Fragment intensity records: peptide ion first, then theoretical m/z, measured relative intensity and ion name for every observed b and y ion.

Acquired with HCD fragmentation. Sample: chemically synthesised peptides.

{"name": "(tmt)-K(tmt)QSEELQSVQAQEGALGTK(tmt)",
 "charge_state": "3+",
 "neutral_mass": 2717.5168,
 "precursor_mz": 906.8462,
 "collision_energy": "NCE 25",
 "Mz": [376.276,477.323,516.798,530.806,534.345,587.348,616.346,647.429,651.377,694.893,718.466,744.427,775.488,808.456,843.975,894.489,904.530,908.004,972.526,1001.036,1032.589,1036.555,1060.604,1093.097,1103.626,1121.608,1172.131,1173.688,1231.684,1301.747,1330.753,1388.779,1417.785,1487.847,1615.906,1686.943],
 "i": [0.17,0.14,0.03,0.10,0.72,0.14,0.07,0.34,0.38,0.48,0.14,0.52,0.66,1.00,0.66,0.07,0.38,0.55,0.69,0.28,0.31,0.52,0.07,0.45,0.38,0.10,0.07,0.07,0.28,0.10,0.03,0.07,0.07,0.10,0.07,0.03],
 "assignment": ["y1","y2","y8^2+","b5^2+","y3","b6^2+","y10^2+","y4","b7^2+","b8^2+","y5","b9^2+","y6","b10^2+","b11^2+","y15^2+","y7","b12^2+","b13^2+","b14^2+","y8","b15^2+","b5","b16^2+","y9","b17^2+","b18^2+","b6","y10","b7","y11","b8","y12","b9","b10","b11"]}

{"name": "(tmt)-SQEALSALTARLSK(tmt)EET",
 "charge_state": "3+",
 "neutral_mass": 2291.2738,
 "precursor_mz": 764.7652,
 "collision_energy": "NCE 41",
 "Mz": [120.066,317.202,445.261,546.317,574.303,581.835,632.359,645.341,679.385,688.901,724.420,735.409,735.927,758.425,767.936,779.444,822.441,824.478,845.457,859.996,916.494,924.517,935.525,988.547,1029.578,1091.626,1130.625,1162.663,1201.663,1263.711,1376.795,1447.832,1534.864],
 "i": [0.03,0.60,0.44,0.34,0.90,0.05,0.03,1.00,0.14,0.04,0.03,0.14,0.03,0.47,0.07,0.03,0.32,0.06,0.39,0.11,0.35,0.04,0.21,0.08,0.16,0.02,0.05,0.04,0.04,0.06,0.05,0.02,0.08],
 "assignment": ["y1","b1","b2","y7^2+","b3","y8^2+","y9^2+","b4","b11^2+","y10^2+","y11^2+","y4","b12^2+","b5","y12^2+","b13^2+","y5","y13^2+","b6","y14^2+","b7","y15^2+","y6","y16^2+","b8","y7","b9","y8","b10","y9","y10","y11","y12"]}

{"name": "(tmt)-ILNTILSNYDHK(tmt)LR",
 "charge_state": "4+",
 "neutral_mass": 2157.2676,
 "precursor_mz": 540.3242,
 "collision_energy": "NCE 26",
 "Mz": [343.254,391.764,421.233,449.277,456.338,458.928,496.623,530.809,570.381,587.830,631.346,671.429,687.888,744.430,784.513,794.954],
 "i": [0.02,0.05,0.01,0.01,0.03,0.07,0.01,0.03,0.09,0.07,0.45,0.39,1.00,0.07,0.11,0.01],
 "assignment": ["b1","y4^2+","y8^3+","y5^2+","b2","y9^3+","y10^3+","y6^2+","b3","y7^2+","y8^2+","b4","y9^2+","y10^2+","b5","y11^2+"]}

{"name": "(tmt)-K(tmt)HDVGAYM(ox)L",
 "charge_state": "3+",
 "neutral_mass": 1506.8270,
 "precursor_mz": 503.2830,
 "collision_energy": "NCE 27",
 "Mz": [132.102,279.137,420.261,442.201,469.795,498.306,533.824,615.356,688.873],
 "i": [0.07,0.10,0.06,0.02,0.04,0.07,0.62,1.00,0.26],
 "assignment": ["y1","y2","b3^2+","y3","b4^2+","b5^2+","b6^2+","b7^2+","b8^2+"]}

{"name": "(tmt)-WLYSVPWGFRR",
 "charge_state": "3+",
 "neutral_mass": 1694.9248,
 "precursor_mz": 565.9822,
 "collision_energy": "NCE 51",
 "Mz": [175.119,268.159,361.198,409.725,416.250,529.334,535.310,692.397,721.389,761.414,779.429,818.442],
 "i": [0.52,0.01,0.07,0.04,1.00,0.87,0.04,0.30,0.03,0.13,0.11,0.03],
 "assignment": ["y1","y4^2+","y5^2+","y6^2+","b1","b2","y4","b3","y5","b10^2+","b4","y6"]}

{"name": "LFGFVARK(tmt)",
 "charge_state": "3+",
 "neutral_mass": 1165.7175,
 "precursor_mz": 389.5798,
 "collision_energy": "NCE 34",
 "Mz": [261.160,351.745,376.276,425.279,453.790,527.324],
 "i": [0.02,0.03,0.07,0.04,1.00,0.73],
 "assignment": ["b2","y4^2+","y1","y5^2+","y6^2+","y7^2+"]}

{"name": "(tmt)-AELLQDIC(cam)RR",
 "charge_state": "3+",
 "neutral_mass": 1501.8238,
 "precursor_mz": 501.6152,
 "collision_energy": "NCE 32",
 "Mz": [175.119,246.129,301.207,302.671,360.185,424.214,430.250,480.756,491.251,537.298,543.334,601.819,604.335,656.418,664.863,719.362,784.477,847.420,899.504,1012.588],
 "i": [0.16,0.03,0.04,1.00,0.06,0.03,0.26,0.03,0.04,0.13,0.61,0.06,0.04,0.29,0.13,0.03,0.04,0.01,0.38,0.01],
 "assignment": ["y1","y3^2+","b1","y4^2+","y5^2+","y6^2+","b2","y7^2+","y3","y8^2+","b3","y9^2+","y4","b4","b9^2+","y5","b5","y6","b6","b7"]}